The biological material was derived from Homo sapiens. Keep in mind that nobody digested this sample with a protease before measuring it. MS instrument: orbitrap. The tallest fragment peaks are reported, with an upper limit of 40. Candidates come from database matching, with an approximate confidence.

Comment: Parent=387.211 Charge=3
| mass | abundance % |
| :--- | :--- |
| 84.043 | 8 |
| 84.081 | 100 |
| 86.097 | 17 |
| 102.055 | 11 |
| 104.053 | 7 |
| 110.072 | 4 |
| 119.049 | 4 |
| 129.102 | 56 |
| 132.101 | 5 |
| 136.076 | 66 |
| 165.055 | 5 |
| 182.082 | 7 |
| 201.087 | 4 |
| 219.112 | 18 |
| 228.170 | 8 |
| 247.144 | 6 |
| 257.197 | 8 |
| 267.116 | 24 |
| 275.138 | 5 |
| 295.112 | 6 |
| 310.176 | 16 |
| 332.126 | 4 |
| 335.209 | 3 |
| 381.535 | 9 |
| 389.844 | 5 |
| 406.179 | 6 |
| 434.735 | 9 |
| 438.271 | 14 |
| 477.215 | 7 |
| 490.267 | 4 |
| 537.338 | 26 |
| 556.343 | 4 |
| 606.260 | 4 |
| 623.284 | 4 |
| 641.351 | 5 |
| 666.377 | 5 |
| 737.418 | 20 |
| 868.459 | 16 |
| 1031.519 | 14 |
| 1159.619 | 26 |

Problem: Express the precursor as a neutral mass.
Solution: A neutral mass of 1158.611 Da follows from (m/z − 1.00728) × 3.

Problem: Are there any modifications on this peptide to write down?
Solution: No, none to report.

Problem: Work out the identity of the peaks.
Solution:
  182.082 y1
  310.176 y2
  438.271 y3
  537.338 y4
  666.377 y5
  737.418 y6
  868.459 y7
  434.735 y7++
  1031.519 y8
  623.284 b5
  275.138 b2-NH3
  406.179 b3-NH3
  477.215 b4-NH3
  606.260 b5-NH3
  381.535 p-NH3+++
  1159.619 p
  201.087 internal AE
  228.170 internal VK
  257.197 internal KK
  267.116 internal YM-CO
  295.112 internal YM
  332.126 internal MAE
  84.043 immonium E-H2O
  84.081 immonium K-NH3
  102.055 immonium E
  104.053 immonium M
  136.076 immonium Y

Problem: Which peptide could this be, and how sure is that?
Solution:
- KYMAEVKKY: 99%

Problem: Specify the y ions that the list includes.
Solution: y1, y2, y3, y4, y5, y6, y7 and y8.

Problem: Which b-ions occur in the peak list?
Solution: b5.

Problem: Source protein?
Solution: Telomerase RNA component interacting RNase (TRIR, Q9BQ61), residues 152 to 160.

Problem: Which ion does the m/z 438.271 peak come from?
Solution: The peak at m/z 438.271 is the ion y3, which here means the last 3 residues (KKY), charge 1+.